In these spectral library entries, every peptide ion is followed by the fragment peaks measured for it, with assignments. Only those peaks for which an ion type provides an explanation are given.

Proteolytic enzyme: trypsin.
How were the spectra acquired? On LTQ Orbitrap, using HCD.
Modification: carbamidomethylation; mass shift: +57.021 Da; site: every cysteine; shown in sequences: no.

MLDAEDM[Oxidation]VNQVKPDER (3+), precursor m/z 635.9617
<pre>
175.119=436 y1
217.138=1000 a2
245.132=150 b2
304.162=490 y2
360.158=144 b3
516.243=471 y4
738.338=203 y12++
743.410=133 y6
773.861=178 y13++
968.489=163 y8-NH3
985.501=214 y8
</pre>
Match confidence: 99%

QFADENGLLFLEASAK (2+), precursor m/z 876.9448
<pre>
120.081=496 imm F
129.103=475 y1-H2O
159.076=283 int. AS
218.150=404 y2
245.076=255 int. DE
248.140=1000 a2
259.109=188 b2-NH3
276.135=380 b2
305.182=636 y3
330.145=206 b3-NH3
347.174=448 b3
376.225=459 y4
445.175=393 b4-NH3
505.263=503 y5
618.345=576 y6
745.279=758 b7-NH3
765.411=946 y7
858.365=239 b8-NH3
867.939=606 precursor-H2O++
1048.599=769 y10
1162.654=562 y11
1406.725=570 y13
1477.747=581 y14
</pre>
Match confidence: 99%

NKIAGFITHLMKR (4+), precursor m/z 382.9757
<pre>
120.081=1000 imm F
175.119=310 y1
338.216=93 b3-H2O
342.704=364 y5++
352.199=121 int. ITH
356.228=133 b3
393.224=562 y6++
434.253=141 y3
449.769=309 y7++
547.341=199 y4
587.336=203 y10++
684.398=189 y5
785.447=92 y6
</pre>
Match confidence: 99%